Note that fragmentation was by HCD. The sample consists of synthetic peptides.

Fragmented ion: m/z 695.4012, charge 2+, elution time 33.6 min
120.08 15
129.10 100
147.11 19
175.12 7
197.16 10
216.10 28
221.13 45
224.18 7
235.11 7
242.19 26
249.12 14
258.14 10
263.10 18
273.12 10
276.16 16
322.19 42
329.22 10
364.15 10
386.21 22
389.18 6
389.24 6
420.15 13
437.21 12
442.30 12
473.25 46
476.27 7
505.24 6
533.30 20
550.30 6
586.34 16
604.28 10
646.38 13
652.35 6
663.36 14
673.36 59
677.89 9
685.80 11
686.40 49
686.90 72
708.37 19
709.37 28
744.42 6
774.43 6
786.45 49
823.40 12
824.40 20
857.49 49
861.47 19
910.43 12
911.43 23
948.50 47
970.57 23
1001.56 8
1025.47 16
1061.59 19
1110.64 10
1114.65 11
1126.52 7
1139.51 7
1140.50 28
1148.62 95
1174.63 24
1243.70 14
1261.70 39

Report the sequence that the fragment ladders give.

The precursor at m/z 695.4012, charge 2+, has a neutral mass of 1388.788 Da.

y-ion series, C-terminus onward, starting at 19.018 (water plus a proton):
y1 147.11: +128.09 = K
y2 276.16: +129.05 = E
y3 389.24: +113.08 = L/I
y4 476.27: +87.03 = S
y6 646.38: +170.11 = a gap that may be A + V, or G + L/I (this step gives no order)
y7 774.43: +128.05 = Q
y8 861.47: +87.04 = S
y9 948.50: +87.03 = S
y10 1061.59: +113.09 = L/I
y11 1148.62: +87.03 = S
y12 1261.70: +113.08 = L/I
Subtracting the last y ion from MH+: 128.10 = K

b ions, from the N-terminus, starting at a proton (1.007):
b2 242.19: +241.18 = a gap that may be K + L/I (this step gives no order)
b3 329.22: +87.03 = S
b4 442.30: +113.08 = L/I
b 744.42: +302.12 = a gap (residues unknown)
b 1001.56: +257.14 = a gap that may be E + K, or R + T (this step gives no order)
b 1114.65: +113.09 = L/I
b 1243.70: +129.05 = E
From the last b ion up to MH+ less water: 128.08 = K

That gives KLSLSSQ<gap 170.11>SLEK; these steps do not settle the rest. L stands for leucine or isoleucine, which have the same mass.

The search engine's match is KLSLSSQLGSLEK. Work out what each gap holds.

170.11: LG, 170.106 by calculation
Its calculated mass is 1388.787 Da, and the precursor gives 1388.788.

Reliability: firm, 99%
Fragment ions:
* 147.11 = y1
* 276.16 = y2
* 389.24 = y3
* 476.27 = y4
* 646.38 = y6
* 774.43 = y7
* 861.47 = y8
* 948.50 = y9
* 1061.59 = y10
* 1148.62 = y11
* 1261.70 = y12
* 242.19 = b2
* 329.22 = b3
* 442.30 = b4
* 744.42 = b7
* 1001.56 = b10
* 1114.65 = b11
* 1243.70 = b12
* 129.10 = y1-18
* 258.14 = y2-18
* 224.18 = b2-18